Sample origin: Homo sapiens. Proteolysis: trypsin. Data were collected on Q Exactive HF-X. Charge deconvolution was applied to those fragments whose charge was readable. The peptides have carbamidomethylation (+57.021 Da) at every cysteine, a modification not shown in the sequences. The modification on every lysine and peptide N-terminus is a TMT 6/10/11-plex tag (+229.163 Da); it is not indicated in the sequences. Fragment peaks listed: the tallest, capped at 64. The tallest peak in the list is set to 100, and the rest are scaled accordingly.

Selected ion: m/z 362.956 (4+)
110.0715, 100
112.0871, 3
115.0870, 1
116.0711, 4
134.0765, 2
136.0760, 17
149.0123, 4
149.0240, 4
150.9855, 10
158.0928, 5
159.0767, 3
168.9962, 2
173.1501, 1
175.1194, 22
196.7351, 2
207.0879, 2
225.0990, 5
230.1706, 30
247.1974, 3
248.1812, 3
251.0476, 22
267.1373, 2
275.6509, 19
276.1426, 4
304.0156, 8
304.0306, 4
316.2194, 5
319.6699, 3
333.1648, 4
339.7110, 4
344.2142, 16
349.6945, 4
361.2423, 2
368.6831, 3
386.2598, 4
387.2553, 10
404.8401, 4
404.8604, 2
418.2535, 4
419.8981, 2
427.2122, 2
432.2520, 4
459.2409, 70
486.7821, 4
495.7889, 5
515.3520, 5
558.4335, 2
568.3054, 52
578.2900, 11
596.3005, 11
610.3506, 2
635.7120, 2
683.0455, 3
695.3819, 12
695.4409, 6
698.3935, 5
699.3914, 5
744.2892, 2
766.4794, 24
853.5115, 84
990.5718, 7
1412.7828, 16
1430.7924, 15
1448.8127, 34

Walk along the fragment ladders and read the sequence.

Converting the precursor at m/z 362.956 (4+) to neutral mass gives 1447.795 Da.

y series, C-terminal end first, starting from the mass of water plus a proton (19.018):
y1 175.1194: +156.1016 = R
y3 695.4409: +520.3215 = a gap that fits K(+229.16) + Y (order open)
y4 766.4794: +71.0385 = A
y5 853.5115: +87.0321 = S
y6 990.5718: +137.0603 = H
MH+ minus the last y ion: 458.23 = a gap that fits D + N, after taking off the terminal +229.16 (order open)

b ions read from the N-terminal end; the starting point is a proton (1.007):
b1 344.2142: +343.2069 = N with the terminal +229.16
b2 459.2409: +115.0267 = D
b3 596.3005: +137.0596 = H

Putting the steps together: NDHSA<520.3215>R. This is not a full sequence.

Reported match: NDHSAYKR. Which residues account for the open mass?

520.3215 Da is YK[+229.1629], whose residues add up to 520.321.
Peptide mass: 1447.794 Da (calculated).

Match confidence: very strong
Peaks accounted for:
mz,ion
110.0715,H immonium
853.5115,y5
459.2409,b2
568.3054,a3
1448.8127,precursor
230.1706,cleaved tag
766.4794,y4
175.1194,y1
136.0760,Y immonium
344.2142,b1
596.3005,b3
578.2900,b3-18
990.5718,y6
695.4409,y3
158.0928,y1-17
316.2194,a1
515.3520,y2-17
225.0990,HS internal
495.7889,y6^2
333.1648,b4-18^2
339.7110,y3-17^2
418.2535,y5-18^2
486.7821,y6-18^2
159.0767,SA internal
368.6831,b5-18^2
112.0871,R-17 immonium
207.0879,HS-18 internal